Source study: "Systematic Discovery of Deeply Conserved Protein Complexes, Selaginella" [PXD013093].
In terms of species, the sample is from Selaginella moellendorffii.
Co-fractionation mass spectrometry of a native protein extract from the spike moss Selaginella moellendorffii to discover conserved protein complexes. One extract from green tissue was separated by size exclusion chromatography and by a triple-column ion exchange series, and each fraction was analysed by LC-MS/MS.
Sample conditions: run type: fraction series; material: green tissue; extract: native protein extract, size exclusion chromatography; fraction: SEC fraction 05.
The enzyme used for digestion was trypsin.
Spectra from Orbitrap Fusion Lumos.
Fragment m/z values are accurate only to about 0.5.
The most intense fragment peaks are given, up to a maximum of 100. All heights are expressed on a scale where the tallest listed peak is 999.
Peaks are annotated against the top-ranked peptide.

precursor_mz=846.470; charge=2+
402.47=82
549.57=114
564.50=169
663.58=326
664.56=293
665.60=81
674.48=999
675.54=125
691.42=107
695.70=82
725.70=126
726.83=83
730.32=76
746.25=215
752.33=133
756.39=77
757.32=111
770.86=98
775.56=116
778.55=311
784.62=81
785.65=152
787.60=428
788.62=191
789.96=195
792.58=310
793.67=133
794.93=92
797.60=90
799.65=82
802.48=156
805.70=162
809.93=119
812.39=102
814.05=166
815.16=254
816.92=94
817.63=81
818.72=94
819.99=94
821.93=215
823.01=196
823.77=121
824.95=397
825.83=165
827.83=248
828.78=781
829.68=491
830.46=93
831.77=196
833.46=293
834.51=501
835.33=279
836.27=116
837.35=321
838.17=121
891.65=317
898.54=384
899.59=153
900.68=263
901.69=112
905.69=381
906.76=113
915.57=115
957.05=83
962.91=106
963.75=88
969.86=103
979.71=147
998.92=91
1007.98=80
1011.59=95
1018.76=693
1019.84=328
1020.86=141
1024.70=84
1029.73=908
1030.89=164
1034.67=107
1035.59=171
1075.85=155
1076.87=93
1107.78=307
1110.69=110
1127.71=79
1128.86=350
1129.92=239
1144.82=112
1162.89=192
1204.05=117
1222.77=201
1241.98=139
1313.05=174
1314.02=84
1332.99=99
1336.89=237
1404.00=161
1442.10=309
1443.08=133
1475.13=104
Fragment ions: 674.48 y7, 787.60 y8 +L, 900.68 y9 +L, 1029.73 y10 +E, 1128.86 y11 +V, 1241.98 y12 +L, 1313.05 y13 +A, 1442.10 y14 +E, 564.50 b5, 663.58 b6 +V, 792.58 b7 +E, 905.69 b8 +L, 1018.76 b9 +L, 1075.85 b10 +G, 1404.00 b13 +QEA, 837.35 precursor-H2O++, 675.54 y7 13C, 788.62 y8 13C, 793.67 b7 13C, 901.69 y9 13C, 906.76 b8 13C, 1019.84 b9 13C, 1030.89 y10 13C, 1076.87 b10 13C, 1129.92 y11 13C, 1314.02 y13 13C, 1443.08 y14 13C
Candidate sequences:
1. LHEALVELLGQEAAAK (99%)
PTMs: none; Molecular formula: C75H126N20O24; Theoretical neutral mass: 1690.9254 Da; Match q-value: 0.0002; Order not fixed by the main ion series: L1-H2, Q11-A13, A14-K16